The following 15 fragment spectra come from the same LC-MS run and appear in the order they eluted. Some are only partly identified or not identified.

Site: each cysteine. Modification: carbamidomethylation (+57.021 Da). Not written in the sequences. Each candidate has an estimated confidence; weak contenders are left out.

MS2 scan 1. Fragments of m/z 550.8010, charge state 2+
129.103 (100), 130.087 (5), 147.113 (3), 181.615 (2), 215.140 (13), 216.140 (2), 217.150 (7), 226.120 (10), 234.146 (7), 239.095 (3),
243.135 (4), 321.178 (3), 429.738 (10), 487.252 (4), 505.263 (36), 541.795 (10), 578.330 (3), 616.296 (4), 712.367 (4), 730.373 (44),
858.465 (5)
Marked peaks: 147.113 -> y1 | 234.146 -> y2 | 321.178 -> y3 | 505.263 -> y5 | 730.373 -> y7 | 858.465 -> y8 | 429.738 -> y8²⁺ | 243.135 -> b2 | 129.103 -> y1-H2O | 130.087 -> y1-NH3 | 487.252 -> y5-H2O | 616.296 -> y6-NH3 | 712.367 -> y7-H2O | 578.330 -> b5-H2O | 215.140 -> a2 | 541.795 -> precursor-H2O²⁺ | 226.120 -> internal PQ
Top candidate: ELKPQPSSSK (fairly high)

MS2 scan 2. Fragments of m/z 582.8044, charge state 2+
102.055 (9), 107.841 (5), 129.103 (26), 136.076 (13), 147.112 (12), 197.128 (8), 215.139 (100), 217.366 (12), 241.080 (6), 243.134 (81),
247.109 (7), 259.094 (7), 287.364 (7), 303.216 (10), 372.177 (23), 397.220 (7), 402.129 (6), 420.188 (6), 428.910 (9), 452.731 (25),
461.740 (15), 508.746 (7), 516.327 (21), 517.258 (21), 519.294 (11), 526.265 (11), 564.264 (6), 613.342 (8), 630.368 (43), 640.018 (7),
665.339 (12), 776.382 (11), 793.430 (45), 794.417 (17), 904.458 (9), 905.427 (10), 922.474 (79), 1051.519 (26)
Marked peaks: 147.112 -> y1 | 303.216 -> y2 | 516.327 -> y4 | 630.368 -> y5 | 793.430 -> y6 | 397.220 -> y6²⁺ | 922.474 -> y7 | 461.740 -> y7²⁺ | 1051.519 -> y8 | 526.265 -> y8²⁺ | 243.134 -> b2 | 372.177 -> b3 | 129.103 -> y1-H2O | 613.342 -> y5-NH3 | 904.458 -> y7-H2O | 452.731 -> y7-H2O²⁺ | 517.258 -> y8-H2O²⁺ | 215.139 -> a2 | 241.080 -> internal EE-H2O | 259.094 -> internal EE | 102.055 -> imm E | 136.076 -> imm Y
Top candidate: LEEYNNVRK (high)

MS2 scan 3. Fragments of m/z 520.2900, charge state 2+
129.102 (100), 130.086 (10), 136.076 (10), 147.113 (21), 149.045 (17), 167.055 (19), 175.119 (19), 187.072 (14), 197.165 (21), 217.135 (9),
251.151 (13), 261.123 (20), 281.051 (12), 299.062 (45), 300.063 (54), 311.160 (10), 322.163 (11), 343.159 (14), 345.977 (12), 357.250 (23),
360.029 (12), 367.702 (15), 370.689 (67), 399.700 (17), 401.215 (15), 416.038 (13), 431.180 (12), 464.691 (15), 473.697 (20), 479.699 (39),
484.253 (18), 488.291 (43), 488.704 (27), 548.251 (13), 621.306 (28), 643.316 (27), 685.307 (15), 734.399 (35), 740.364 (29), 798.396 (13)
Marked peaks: 175.119 -> y1 | 401.215 -> y3 | 548.251 -> y4 | 685.307 -> y5 | 343.159 -> y5²⁺ | 798.396 -> y6 | 399.700 -> y6²⁺ | 484.253 -> y4-CH4SO | 311.160 -> y5-CH4SO²⁺ | 734.399 -> y6-CH4SO | 367.702 -> y6-CH4SO²⁺ | 488.291 -> precursor-CH4SO²⁺
Top candidate: KILHM[Oxidation]PER (fairly high)

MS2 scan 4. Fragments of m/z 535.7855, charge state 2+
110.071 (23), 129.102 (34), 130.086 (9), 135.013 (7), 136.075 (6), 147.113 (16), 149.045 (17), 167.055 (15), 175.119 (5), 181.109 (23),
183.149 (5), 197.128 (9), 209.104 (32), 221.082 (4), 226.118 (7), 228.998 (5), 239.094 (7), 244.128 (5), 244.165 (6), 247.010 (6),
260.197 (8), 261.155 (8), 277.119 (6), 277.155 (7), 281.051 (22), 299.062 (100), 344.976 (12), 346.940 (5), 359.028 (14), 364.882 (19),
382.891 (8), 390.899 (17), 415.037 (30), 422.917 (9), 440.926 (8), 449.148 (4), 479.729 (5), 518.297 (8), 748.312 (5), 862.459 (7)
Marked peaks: nothing assigned
Top candidate: no peptide assigned

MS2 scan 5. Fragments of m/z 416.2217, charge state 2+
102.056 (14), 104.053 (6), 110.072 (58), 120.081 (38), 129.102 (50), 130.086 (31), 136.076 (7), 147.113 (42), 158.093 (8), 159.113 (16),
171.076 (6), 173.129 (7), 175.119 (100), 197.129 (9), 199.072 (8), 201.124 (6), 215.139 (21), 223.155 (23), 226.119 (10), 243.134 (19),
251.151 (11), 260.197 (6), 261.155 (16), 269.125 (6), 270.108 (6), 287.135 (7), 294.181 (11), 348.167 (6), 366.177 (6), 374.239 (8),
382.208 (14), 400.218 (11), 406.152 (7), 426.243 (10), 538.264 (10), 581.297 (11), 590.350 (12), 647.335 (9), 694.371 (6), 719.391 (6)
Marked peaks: 147.113 -> y1 | 294.181 -> y2 | 581.297 -> y5 | 694.371 -> y6 | 251.151 -> b2 | 366.177 -> b3 | 538.264 -> b5 | 129.102 -> y1-H2O | 130.086 -> y1-NH3 | 348.167 -> b3-H2O | 223.155 -> a2 | 110.072 -> imm H | 120.081 -> imm F
Top candidate: HIDTAFK (medium)

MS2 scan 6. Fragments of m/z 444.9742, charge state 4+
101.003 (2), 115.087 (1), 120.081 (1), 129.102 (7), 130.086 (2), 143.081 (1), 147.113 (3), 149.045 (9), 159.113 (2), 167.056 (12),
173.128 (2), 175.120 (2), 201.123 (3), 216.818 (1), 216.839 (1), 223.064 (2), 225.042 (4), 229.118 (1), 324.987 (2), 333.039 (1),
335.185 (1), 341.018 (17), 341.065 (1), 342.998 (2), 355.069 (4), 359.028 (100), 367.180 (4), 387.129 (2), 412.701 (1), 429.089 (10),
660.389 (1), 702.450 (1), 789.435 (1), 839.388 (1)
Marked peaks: nothing assigned
Top candidate: no peptide assigned

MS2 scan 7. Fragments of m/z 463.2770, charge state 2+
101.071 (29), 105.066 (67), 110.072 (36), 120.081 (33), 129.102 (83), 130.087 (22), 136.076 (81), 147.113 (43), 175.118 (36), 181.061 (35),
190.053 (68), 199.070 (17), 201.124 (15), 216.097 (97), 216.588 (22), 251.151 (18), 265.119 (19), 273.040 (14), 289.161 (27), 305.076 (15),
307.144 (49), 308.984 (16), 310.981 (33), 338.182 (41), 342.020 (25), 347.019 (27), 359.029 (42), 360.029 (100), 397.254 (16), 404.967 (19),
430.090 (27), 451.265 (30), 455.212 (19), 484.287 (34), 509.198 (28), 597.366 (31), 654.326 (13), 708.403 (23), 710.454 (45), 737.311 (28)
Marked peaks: 147.113 -> y1 | 397.254 -> y3 | 484.287 -> y4 | 597.366 -> y5 | 710.454 -> y6 | 216.097 -> b2 | 129.102 -> y1-H2O | 130.087 -> y1-NH3 | 199.070 -> b2-NH3 | 338.182 -> internal ISH | 451.265 -> internal IISH | 101.071 -> imm Q | 110.072 -> imm H
Top candidate: SQIISHLK (fairly high)

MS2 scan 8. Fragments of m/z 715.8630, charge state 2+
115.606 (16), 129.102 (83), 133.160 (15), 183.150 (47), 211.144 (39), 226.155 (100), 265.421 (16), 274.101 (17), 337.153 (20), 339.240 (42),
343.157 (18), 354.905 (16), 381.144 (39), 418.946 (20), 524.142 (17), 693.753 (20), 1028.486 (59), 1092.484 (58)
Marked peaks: 1092.484 -> y9 | 211.144 -> b2 | 339.240 -> b3 | 129.102 -> y1-H2O | 1028.486 -> y9-CH4SO | 183.150 -> a2
Top candidate: LPKPITEDM[Oxidation]NEK (low)

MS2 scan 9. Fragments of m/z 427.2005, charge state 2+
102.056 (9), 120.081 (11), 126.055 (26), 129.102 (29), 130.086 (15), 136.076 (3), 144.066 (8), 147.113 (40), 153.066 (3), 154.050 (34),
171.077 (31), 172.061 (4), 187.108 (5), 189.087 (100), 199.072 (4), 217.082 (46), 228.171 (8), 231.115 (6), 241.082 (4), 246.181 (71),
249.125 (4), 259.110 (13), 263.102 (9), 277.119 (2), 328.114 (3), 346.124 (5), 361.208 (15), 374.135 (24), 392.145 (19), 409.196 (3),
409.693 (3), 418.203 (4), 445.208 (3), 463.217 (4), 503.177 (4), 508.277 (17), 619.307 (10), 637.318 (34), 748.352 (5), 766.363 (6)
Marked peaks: 147.113 -> y1 | 246.181 -> y2 | 361.208 -> y3 | 508.277 -> y4 | 637.318 -> y5 | 766.363 -> y6 | 217.082 -> b2 | 346.124 -> b3 | 129.102 -> y1-H2O | 130.086 -> y1-NH3 | 228.171 -> y2-H2O | 619.307 -> y5-H2O | 748.352 -> y6-H2O | 199.072 -> b2-H2O | 328.114 -> b3-H2O | 189.087 -> a2 | 249.125 -> internal EF-CO | 259.110 -> internal EF-H2O | 263.102 -> internal FD | 277.119 -> internal EF | 374.135 -> internal EFD-H2O | 392.145 -> internal EFD | 102.056 -> imm E | 120.081 -> imm F
Top candidate: SEEFDVK (high)

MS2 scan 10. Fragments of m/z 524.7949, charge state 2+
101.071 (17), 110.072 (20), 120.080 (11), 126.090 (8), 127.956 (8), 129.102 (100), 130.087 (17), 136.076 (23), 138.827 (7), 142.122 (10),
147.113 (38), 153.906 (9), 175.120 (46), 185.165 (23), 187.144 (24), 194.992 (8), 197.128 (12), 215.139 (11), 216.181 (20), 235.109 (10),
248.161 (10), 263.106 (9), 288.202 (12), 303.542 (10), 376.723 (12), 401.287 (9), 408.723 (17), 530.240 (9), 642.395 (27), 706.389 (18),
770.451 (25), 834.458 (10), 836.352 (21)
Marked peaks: 175.120 -> y1 | 288.202 -> y2 | 401.287 -> y3 | 706.389 -> y6 | 834.458 -> y7 | 215.139 -> b2 | 642.395 -> y6-CH4SO | 770.451 -> y7-CH4SO | 408.723 -> y7-H2O²⁺ | 197.128 -> b2-H2O | 187.144 -> a2 | 101.071 -> imm Q
Top candidate: LTQSM[Oxidation]AIIR (fairly high)

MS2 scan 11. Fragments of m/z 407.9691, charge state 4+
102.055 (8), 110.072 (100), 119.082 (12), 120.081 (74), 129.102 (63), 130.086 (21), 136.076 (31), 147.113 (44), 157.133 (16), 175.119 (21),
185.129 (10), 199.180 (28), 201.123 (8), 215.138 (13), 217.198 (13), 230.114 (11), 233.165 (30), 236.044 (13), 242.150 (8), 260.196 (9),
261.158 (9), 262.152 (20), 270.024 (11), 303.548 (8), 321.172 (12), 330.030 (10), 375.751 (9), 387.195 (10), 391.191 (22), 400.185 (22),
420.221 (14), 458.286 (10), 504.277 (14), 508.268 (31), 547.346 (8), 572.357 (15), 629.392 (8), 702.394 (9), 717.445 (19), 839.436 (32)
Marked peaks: 175.119 -> y1 | 262.152 -> y2 | 391.191 -> y3 | 504.277 -> y4 | 321.172 -> y5²⁺ | 839.436 -> y7 | 420.221 -> y7²⁺ | 215.138 -> internal LT | 233.165 -> internal FL-CO | 261.158 -> internal FL | 102.055 -> imm E | 110.072 -> imm H | 120.081 -> imm F | 136.076 -> imm Y
Top candidate: KFLTYHPTHLESR (high)

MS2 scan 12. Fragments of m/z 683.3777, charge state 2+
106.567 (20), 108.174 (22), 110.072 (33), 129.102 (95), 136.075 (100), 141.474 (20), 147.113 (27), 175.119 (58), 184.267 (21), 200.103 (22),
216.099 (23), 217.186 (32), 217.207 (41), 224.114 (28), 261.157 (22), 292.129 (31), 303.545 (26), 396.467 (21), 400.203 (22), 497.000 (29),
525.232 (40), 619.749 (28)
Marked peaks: nothing assigned
Top candidate: no reliable match

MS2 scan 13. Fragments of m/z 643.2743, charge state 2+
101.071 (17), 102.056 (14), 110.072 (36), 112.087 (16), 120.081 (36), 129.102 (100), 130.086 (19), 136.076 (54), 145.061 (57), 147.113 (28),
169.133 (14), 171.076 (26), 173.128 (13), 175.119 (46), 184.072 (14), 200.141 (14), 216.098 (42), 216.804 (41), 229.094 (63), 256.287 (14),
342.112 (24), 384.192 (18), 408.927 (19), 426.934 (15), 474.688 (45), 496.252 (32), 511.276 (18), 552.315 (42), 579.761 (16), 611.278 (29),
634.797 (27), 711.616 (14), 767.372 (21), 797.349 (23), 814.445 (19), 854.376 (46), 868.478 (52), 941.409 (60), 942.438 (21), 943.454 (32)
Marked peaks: 175.119 -> y1 | 496.252 -> y4 | 611.278 -> y5 | 797.349 -> y6 | 854.376 -> y7 | 941.409 -> y8 | 145.061 -> b2 | 216.098 -> b3 | 102.056 -> imm E | 112.087 -> imm R-NH3 | 120.081 -> imm F
Top candidate: SGAESGWDFSSR (high)

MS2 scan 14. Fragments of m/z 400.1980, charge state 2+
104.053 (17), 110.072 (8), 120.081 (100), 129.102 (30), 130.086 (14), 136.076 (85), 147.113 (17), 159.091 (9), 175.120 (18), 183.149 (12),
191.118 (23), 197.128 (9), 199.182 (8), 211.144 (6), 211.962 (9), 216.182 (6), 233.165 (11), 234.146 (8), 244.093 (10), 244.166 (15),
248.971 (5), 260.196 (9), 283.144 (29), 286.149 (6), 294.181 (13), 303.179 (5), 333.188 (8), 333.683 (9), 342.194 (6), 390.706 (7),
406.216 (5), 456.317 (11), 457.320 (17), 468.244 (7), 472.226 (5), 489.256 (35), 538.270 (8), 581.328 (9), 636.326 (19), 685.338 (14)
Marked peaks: nothing assigned
Top candidate: no reliable match

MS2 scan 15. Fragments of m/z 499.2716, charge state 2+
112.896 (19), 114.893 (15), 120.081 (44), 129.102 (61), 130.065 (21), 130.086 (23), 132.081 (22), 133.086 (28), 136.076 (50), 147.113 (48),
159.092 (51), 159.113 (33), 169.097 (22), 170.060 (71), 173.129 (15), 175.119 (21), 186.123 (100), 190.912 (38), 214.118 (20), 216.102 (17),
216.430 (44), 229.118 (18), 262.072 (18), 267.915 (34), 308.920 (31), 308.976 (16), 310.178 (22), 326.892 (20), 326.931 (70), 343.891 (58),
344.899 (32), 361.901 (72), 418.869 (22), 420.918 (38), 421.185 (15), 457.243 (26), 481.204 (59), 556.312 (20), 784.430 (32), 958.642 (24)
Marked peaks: 147.113 -> y1 | 310.178 -> y2 | 457.243 -> y3 | 556.312 -> y4 | 784.430 -> y6 | 214.118 -> b2 | 129.102 -> y1-H2O | 130.086 -> y1-NH3 | 186.123 -> a2 | 120.081 -> imm F | 136.076 -> imm Y
Top candidate: NVVEVFYK (fairly high)

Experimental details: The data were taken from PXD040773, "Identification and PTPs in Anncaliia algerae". This sample is of Anncaliia algerae origin. Recorded for this sample: material: purified polar tubes from germinated spores; extract: 2.5% SDS extract. The peptides result from digestion with trypsin. Recorded with HCD fragmentation (instrument: Q Exactive HF).